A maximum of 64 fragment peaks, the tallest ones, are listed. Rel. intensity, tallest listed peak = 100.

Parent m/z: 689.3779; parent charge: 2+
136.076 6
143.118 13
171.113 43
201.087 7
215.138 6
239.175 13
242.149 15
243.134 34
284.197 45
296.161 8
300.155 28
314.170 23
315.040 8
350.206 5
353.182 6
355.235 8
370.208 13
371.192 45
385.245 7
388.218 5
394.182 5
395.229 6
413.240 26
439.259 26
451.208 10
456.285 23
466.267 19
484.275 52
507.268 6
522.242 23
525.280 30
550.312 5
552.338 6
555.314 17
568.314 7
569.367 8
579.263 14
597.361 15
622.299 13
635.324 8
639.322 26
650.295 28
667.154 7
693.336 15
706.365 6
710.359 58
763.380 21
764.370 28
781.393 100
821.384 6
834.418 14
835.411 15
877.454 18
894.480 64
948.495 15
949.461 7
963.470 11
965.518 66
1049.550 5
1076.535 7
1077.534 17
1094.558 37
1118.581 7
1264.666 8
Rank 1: LGLEALAANHQQL
Confidence: 99%
Mods: none
Formula: C60H100N18O19
Matched intensity: 76%
Cleavages seen: 10 of 12
Protein match: Tyrosine--tRNA ligase, mitochondrial (YARS2, Q9Y2Z4)
Location: 146-158
Precursor neutral mass: 1376.741 Da
Peak labels: 781.393: y7, 965.518: y9, 894.480: y8, 710.359: y6, 484.275: b5, 371.192: y3-NH3, 284.197: b3, 171.113: b2, 1094.558: y10, 243.134: y2-NH3, 525.280: y4, 300.155: int. GLE, 764.370: y7-NH3, 413.240: b4, 639.322: y5, 456.285: a5, 314.170: int. LEA, 466.267: b5-H2O, 877.454: y8-NH3, 1077.534: y10-NH3, 693.336: y6-NH3, 948.495: y9-NH3, 242.149: y2-H2O, 597.361: b6, 143.118: a2, 622.299: y5-NH3, 370.208: y3-H2O, 451.208: int. ANHQ, 1264.666: y12, 296.161: int. LEA-H2O, 569.367: a6, 201.087: int. EA, 385.245: a4, 507.268: y4-H2O, 395.229: b4-H2O, 394.182: int. HQQ, 388.218: y3

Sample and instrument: The biological material was derived from Homo sapiens. Fragmentation technique: HCD.